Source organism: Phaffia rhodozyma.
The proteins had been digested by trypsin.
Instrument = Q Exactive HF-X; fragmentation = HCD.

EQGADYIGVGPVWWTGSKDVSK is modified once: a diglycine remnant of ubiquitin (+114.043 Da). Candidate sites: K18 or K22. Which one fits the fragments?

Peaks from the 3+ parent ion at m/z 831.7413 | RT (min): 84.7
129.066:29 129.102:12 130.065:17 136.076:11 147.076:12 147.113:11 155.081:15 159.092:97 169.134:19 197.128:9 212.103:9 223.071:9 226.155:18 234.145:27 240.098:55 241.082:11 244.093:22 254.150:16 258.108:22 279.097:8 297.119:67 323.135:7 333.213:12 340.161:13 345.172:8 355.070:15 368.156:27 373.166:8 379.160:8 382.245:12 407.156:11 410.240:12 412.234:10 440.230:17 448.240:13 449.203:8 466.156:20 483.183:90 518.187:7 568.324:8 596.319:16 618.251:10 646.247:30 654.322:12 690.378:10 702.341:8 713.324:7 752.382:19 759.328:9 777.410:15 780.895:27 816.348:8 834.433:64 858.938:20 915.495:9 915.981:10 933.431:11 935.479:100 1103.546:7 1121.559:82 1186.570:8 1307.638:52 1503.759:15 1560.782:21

Compatible with y2 at 234.145, y3 at 333.213 and y4 at 448.240: K18. Not compatible: K22. The modification sits at K18, so the peptide is EQGADYIGVGPVWWTGSK[+114.0429]DVSK.

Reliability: 0.99
Marked peaks:
129.066  internal GA
129.102  y1-H2O
136.076  imm. Y
147.113  y1
155.081  internal GP
159.092  imm. W
169.134  internal PV-CO
197.128  internal PV
234.145  y2
240.098  b2-H2O
241.082  b2-NH3
244.093  internal GAD
254.150  internal VGP
258.108  b2
279.097  internal DY
297.119  b3-H2O
333.213  y3
345.172  internal WW-CO
368.156  b4-H2O
373.166  internal WW
407.156  internal GADY
440.230  internal GPVW
448.240  y4
449.203  internal DYIG
483.183  b5-H2O
646.247  b6-H2O
654.322  y10²⁺
690.378  y5
752.382  y12²⁺
759.328  b7-H2O
777.410  y6
780.895  y13²⁺
816.348  b8-H2O
834.433  y7
858.938  y15²⁺
933.431  b9
935.479  y8
1103.546  y9-H2O
1121.559  y9
1186.570  b12
1307.638  y10
1503.759  y12
1560.782  y13